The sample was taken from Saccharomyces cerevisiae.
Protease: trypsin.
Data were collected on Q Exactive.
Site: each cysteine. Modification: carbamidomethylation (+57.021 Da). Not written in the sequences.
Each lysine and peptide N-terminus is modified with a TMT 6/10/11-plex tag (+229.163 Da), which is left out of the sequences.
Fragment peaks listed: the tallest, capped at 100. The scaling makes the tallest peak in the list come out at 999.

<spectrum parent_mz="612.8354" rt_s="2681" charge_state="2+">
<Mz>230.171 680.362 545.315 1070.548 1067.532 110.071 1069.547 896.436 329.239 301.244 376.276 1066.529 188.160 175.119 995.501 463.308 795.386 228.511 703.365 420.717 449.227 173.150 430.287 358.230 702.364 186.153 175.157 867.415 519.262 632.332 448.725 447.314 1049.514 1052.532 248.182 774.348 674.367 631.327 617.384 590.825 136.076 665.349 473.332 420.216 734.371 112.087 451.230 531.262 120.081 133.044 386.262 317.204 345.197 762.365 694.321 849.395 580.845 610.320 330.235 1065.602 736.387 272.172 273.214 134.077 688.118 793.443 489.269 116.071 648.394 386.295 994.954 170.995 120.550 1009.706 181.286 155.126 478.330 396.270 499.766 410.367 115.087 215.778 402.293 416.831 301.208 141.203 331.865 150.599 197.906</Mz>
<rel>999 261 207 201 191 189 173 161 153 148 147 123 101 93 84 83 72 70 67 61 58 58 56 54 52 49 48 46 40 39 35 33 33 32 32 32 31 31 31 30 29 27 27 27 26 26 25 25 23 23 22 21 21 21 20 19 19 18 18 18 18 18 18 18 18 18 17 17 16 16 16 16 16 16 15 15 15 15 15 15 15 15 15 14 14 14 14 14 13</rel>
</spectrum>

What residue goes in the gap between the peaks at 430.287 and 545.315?
Gap of 115.028 observed, consistent with residue mass 115.027 for aspartate (D).

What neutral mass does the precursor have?
Neutral mass = 2 × (m/z − 1.00728) = 1223.656 Da.

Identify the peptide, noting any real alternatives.
1. VTDGCSK (90%)

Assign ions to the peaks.
m/z 230.171: tag ion
m/z 680.362: y4
m/z 545.315: b3
m/z 896.436: y6
m/z 329.239: b1
m/z 301.244: a1
m/z 376.276: y1
m/z 463.308: y2
m/z 795.386: y5
m/z 430.287: b2
m/z 448.725: y6^2+
m/z 734.371: a5
m/z 133.044: C(cam) immonium
m/z 762.365: b5
m/z 849.395: b6
m/z 402.293: a2

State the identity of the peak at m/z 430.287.
The signal at m/z 430.287 is annotated b2: the first 2 residues (VT), charge 1+.

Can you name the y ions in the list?
y1, y2, y4, y5 and y6.